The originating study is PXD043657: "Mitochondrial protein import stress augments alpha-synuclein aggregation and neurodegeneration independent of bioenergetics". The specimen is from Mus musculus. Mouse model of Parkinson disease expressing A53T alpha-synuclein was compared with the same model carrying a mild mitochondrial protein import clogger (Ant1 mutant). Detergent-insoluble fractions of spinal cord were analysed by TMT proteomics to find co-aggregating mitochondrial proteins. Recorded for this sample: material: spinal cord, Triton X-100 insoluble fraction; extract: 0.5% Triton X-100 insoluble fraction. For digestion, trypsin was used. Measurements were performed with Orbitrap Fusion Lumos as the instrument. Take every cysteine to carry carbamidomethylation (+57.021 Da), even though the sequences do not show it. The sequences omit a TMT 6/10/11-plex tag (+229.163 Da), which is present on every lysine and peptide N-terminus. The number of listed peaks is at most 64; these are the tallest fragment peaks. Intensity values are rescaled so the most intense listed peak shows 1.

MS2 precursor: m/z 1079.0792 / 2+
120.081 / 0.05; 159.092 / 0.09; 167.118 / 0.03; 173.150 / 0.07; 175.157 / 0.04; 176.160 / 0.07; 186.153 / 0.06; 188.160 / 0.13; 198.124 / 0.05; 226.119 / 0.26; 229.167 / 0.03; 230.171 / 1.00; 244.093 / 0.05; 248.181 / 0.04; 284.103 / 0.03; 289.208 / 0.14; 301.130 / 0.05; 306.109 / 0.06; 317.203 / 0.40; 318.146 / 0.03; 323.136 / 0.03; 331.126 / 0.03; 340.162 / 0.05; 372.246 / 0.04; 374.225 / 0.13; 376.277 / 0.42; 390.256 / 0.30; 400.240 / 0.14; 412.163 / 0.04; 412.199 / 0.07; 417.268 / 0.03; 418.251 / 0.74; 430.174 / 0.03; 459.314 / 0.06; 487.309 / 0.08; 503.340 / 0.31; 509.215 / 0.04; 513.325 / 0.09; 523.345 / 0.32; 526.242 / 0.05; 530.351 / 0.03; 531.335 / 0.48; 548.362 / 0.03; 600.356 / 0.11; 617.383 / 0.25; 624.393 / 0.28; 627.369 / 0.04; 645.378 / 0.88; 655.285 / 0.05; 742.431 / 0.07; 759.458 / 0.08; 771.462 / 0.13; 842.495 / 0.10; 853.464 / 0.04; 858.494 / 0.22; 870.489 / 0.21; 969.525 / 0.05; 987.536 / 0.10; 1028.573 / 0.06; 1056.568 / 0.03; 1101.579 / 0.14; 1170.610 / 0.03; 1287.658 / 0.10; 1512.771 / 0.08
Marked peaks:
ion	m/z
y1 +K	376.277
y2 +F	523.345
y3 +T	624.393
y4 +F	771.462
y5 +S	858.494
y6 +E	987.536
y7 +N	1101.579
y8 +W	1287.658
y10 +PQ	1512.771
b1 +S	317.203
b2 +T	418.251
b3 +L	531.335
b4 +N	645.378
b5 +P	742.431
b6 +Q	870.489
b7 +W	1056.568
b8 +N	1170.610
y6-H2O	969.525
b2-H2O	400.240
b3-H2O	513.325
b4-H2O	627.369
b6-NH3	853.464
a1	289.208
a2	390.256
a3	503.340
a4	617.383
a6	842.495
a7	1028.573
internal-PQ-CO	198.124
internal-PQ	226.119
internal-NE	244.093
internal-WN	301.130
internal-NES	331.126
internal-NPQ	340.162
internal-WNE-H2O	412.163
internal-PQW	412.199
internal-WNE	430.174
internal-NPQW	526.242
internal-PQWNE	655.285
imm. F	120.081
imm. W	159.092
whole tag	230.171
Assignment: STLNPQWNESFTFK
Certainty: 0.99
Calculated monoisotopic mass: 2156.1308 Da; Intensity explained: 87%; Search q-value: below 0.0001; From protein: Protein kinase C (Prkca, Q4VA93); Organism: Mus musculus; Observed mass: 2156.144 Da; Order taken from the database: none